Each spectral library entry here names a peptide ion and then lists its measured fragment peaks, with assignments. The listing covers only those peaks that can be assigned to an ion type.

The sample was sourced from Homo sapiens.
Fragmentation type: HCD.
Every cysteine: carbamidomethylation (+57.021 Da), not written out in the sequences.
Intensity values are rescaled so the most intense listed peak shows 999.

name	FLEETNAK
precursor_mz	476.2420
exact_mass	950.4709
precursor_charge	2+
ProductMz|Relative intensity|Ion
120.08|999|imm. F
129.10|125|y_1-H2O
130.09|31|y_1-NH3
147.11|49|y_1
216.10|31|internal-TN
218.15|41|y_2
233.16|913|a_2
261.16|167|b_2
332.19|59|y_3
433.24|164|y_4
562.28|211|y_5
673.31|133|y_6-H2O
691.32|983|y_6
804.41|232|y_7
Probability: 0.99